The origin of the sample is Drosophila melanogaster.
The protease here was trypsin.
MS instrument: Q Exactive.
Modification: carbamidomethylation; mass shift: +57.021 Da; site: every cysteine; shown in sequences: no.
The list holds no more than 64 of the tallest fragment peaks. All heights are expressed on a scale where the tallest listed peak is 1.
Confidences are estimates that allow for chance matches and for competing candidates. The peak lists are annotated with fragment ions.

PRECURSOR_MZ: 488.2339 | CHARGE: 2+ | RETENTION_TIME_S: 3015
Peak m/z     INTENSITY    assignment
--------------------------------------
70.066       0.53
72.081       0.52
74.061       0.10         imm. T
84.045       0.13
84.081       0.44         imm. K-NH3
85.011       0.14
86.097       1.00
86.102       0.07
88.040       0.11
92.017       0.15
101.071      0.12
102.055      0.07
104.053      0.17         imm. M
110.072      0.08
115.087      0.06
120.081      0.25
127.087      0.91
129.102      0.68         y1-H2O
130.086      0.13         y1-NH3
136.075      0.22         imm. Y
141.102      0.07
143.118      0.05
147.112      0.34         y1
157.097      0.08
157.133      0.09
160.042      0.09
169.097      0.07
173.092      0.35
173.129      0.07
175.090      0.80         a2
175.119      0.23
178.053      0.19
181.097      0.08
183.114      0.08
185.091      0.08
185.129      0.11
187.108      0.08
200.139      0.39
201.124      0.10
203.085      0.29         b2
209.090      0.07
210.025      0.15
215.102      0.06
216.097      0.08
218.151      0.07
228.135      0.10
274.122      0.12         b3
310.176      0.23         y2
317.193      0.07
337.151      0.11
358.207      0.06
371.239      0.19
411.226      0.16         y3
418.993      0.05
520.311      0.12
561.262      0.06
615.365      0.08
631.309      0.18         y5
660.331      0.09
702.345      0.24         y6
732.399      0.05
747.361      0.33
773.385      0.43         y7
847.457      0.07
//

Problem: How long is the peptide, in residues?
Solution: Number of residues: 9.

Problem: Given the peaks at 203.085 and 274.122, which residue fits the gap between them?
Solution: They sit 71.037 apart, and that matches alanine (A) (residue mass 71.037).

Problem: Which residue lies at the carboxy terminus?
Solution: Lysine, i.e. K.

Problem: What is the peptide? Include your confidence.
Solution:
1. AMAAGYTYK, probability 0.99

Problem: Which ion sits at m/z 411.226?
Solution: The ion y3 gives the peak at m/z 411.226; it corresponds to the last 3 residues (TYK), charge 1+.

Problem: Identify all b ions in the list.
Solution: b2 and b3.